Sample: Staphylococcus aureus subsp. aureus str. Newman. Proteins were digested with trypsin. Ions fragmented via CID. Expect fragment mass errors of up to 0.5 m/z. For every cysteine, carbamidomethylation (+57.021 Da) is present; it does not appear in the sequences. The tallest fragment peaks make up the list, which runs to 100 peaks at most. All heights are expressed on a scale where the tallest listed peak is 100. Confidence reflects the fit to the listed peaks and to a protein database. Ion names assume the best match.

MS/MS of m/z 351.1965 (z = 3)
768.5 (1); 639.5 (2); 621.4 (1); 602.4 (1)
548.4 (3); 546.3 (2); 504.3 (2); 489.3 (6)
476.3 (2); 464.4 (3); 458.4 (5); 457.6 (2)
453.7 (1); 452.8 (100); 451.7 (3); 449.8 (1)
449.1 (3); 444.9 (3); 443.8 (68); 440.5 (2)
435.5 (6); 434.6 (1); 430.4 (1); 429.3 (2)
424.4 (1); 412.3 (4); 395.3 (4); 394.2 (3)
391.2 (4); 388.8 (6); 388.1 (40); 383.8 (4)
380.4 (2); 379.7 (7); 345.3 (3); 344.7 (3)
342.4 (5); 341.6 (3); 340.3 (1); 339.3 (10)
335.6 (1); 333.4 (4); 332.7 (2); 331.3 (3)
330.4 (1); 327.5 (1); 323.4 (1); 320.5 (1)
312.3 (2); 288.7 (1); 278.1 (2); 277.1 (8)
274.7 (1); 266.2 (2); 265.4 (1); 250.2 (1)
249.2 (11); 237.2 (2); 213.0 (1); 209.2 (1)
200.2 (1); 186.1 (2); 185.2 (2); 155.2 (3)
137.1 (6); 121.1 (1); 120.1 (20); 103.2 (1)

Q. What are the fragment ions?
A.
452.8	y7^2
443.8	y7-H2O^2
388.1	y6^2
120.1	Imm-F
249.2	a2
277.1	b2
412.3	y3
391.2	b3
395.3	y3-NH3
394.2	y3-H2O
155.2	y1
331.3	y5^2
548.4	y4

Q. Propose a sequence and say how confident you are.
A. FENLK[Label:13C(6)15N(2)]QEK[Label:13C(6)15N(2)]
Match probability: 99%
Lower-ranked matches: none

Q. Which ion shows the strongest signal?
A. Peak at m/z 452.8, assigned y7^2: the last 7 residues (ENLKQEK), charge 2+.

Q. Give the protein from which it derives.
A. Probable glycine dehydrogenase (decarboxylating) subunit 2 (gcvPB, A6QH79), residues 483 to 490.

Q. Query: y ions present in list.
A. y1, y3, y4, y5, y6 and y7.